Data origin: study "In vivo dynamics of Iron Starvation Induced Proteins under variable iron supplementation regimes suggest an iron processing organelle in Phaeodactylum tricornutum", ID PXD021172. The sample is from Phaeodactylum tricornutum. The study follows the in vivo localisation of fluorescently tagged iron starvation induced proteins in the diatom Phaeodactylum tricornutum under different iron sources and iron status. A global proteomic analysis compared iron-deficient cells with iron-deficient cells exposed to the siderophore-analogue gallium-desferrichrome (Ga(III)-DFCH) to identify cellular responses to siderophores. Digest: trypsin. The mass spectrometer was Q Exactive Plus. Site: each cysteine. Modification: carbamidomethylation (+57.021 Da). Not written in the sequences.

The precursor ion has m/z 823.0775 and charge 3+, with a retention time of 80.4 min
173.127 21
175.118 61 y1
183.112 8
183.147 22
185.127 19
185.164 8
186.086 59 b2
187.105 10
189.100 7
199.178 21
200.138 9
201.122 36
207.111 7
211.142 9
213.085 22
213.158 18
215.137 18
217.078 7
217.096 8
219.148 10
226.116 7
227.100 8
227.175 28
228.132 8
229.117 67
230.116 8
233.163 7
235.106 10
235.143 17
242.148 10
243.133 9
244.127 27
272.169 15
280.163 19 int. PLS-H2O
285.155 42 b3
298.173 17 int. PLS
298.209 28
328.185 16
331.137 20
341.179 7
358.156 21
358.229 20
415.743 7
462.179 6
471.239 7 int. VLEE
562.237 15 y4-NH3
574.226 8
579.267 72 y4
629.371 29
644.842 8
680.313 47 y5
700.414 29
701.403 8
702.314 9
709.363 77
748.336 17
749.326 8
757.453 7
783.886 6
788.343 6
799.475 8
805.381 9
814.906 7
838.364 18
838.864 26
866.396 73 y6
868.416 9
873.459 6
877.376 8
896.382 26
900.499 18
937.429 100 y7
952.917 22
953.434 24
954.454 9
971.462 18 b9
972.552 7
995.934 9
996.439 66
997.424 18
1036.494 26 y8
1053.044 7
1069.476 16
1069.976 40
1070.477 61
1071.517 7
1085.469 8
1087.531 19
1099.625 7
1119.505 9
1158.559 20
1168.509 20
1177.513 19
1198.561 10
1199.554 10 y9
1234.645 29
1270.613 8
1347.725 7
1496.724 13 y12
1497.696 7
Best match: GQVLEESDLPLSYVAWTPCFR (prob. 90%)
Chemical formula: C112H167N27O34S
Calculated mass: 2466.1889 Da
Matched intensity: 29%
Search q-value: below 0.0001
Protein match: Serine--tRNA ligase (PTTT1_LOCUS23093, A0A8J9X4W0)
Residues: 250-270